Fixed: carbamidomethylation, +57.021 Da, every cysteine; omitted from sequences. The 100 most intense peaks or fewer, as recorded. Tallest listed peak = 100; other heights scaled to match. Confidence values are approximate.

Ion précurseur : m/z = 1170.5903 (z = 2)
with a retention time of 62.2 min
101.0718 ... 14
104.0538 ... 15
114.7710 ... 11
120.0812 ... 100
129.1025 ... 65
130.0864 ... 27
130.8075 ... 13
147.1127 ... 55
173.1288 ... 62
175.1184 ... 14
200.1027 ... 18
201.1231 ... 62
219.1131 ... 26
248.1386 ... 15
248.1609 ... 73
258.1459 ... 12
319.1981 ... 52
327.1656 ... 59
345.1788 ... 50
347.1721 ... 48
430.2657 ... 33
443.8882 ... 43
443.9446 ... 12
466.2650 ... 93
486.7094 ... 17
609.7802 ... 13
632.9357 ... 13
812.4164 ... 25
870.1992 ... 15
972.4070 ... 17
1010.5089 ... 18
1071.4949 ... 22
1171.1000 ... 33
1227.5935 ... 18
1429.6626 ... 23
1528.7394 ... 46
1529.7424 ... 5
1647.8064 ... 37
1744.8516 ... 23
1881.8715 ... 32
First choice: SLSGLPADNRTDMAVFAQFATK
Confidence in the match: 0.90
Modified residues: none
Calculated mass: 2339.1580 Da
Precursor error: +3.4 ppm
Protein: Major surface protein (HMPREF9195_00983, A0AA87NTL4)
Order not shown by the fragments: S1-L2, S3-G4, L5-D12, M13-A14, F16-Q18
Peak annotations: {"101.0718": "immonium Q", "104.0538": "immonium M", "120.0812": "immonium F", "129.1025": "y1-H2O", "130.0864": "y1-NH3", "147.1127": "y1", "173.1288": "a2", "200.1027": "int. AQ", "201.1231": "b2", "219.1131": "int. FA", "248.1609": "y2", "258.1459": "int. LSG", "319.1981": "y3", "327.1656": "b4-H2O", "345.1788": "b4", "347.1721": "int. FAQ", "466.2650": "y4", "1227.5935": "b12", "1429.6626": "b14", "1528.7394": "b15", "1529.7424": "b15 isotope"}

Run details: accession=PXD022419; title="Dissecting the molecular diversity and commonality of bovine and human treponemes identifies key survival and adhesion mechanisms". Recorded for this sample: material: cell pellet. Proteolytic enzyme: trypsin. The data come from Q Exactive.